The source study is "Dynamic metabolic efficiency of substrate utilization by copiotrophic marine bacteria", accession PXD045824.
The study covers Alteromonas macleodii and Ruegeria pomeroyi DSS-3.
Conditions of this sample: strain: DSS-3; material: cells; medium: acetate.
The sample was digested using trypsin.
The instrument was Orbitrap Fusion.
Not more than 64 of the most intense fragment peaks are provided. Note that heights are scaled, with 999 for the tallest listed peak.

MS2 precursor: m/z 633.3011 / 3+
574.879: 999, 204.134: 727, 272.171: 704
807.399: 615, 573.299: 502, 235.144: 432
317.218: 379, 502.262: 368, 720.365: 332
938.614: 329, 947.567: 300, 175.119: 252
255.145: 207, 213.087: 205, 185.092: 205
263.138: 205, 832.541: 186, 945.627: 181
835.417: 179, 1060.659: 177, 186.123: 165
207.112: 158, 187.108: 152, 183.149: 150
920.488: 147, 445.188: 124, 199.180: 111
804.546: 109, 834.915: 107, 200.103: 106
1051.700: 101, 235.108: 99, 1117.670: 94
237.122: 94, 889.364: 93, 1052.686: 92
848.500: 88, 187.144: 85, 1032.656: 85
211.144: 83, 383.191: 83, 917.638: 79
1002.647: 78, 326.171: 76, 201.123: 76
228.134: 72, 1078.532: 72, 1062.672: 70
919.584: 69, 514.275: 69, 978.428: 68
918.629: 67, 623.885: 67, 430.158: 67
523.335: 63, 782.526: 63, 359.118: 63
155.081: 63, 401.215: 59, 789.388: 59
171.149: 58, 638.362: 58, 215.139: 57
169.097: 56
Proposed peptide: YVAQDDQSALSFATEPR
Estimated probability: 0.99
PTMs: none | Calculated monoisotopic mass: 1896.8854 Da | Backbone bonds with an ion: 9 of 16
Explained peaks:
175.119 → y1
235.144 → a2
255.145 → y2-NH3
263.138 → b2
272.171 → y2
359.118 → internal-QDD
401.215 → y3
430.158 → internal-AQDD
502.262 → y4
573.299 → y5
720.365 → y6
789.388 → y7-H2O
807.399 → y7
889.364 → b8-H2O
920.488 → y8